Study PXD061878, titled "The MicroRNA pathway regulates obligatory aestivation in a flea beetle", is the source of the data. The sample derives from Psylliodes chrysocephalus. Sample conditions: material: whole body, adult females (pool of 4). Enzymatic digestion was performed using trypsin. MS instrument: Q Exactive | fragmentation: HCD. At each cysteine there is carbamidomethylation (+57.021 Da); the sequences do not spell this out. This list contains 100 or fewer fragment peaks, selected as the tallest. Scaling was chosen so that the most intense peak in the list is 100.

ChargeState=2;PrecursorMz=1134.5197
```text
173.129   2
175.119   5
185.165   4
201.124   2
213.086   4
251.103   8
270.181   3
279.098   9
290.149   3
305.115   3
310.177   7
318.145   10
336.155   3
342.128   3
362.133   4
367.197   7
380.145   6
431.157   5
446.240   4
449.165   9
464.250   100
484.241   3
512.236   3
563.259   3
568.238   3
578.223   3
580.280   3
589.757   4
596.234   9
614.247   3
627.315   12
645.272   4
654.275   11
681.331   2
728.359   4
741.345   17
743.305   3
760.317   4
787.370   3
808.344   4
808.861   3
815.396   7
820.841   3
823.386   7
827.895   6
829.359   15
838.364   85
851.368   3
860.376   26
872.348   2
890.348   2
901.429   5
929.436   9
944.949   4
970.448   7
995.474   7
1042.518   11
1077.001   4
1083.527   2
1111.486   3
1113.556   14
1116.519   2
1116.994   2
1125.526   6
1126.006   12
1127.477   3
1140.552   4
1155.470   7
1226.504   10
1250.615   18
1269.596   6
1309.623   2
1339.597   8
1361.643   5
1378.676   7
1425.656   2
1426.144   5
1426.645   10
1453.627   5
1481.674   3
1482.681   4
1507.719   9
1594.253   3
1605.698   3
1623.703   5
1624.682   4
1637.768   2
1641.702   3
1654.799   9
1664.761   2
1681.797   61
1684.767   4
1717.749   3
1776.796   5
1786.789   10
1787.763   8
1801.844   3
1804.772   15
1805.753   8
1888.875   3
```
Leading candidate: DYTSFFEQHALNSTYPGYK
Certainty: 0.99
Modifications: none
Chemical formula: C105H142N24O33
Monoisotopic mass: 2267.0171 Da
Matched intensity: 53%
Bonds covered: 17 of 18
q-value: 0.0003
Measured neutral mass: 2267.025 Da
Peak annotations: y4 = 464.250; y11 = 1250.615; b15 = 1804.772; y10 = 1113.556; precursor-NH3++ = 1126.006; y5 = 627.315; y9 = 1042.518; b10 = 1226.504; int(YPG) = 318.145; b15-H2O = 1786.789; b5-H2O = 596.234; b4-H2O = 449.165; y14 = 1654.799; y13 = 1507.719; y8 = 929.436; b2 = 279.098; b15-NH3 = 1787.763; a2 = 251.103; b11 = 1339.597; y7 = 815.396; y3 = 367.197; y12 = 1378.676; y2 = 310.177; b9 = 1155.470; y17++ = 995.474; precursor-H2O++ = 1125.526; b3 = 380.145; y14++ = 827.895; b12 = 1453.627; b14-H2O = 1623.703; a15 = 1776.796; y15++ = 901.429; y12-NH3 = 1361.643; y4-H2O = 446.240; y16++ = 944.949; y18++ = 1077.001; b14-NH3 = 1624.682; y6 = 728.359; b3-H2O = 362.133; y16 = 1888.875; b6-H2O = 743.305; int(TSF) = 336.155; b5 = 614.247; b14 = 1641.702; a9 = 1127.477; y15 = 1801.844; y12-NH3++ = 681.331; b7 = 890.348; b7-H2O = 872.348; y14-NH3 = 1637.768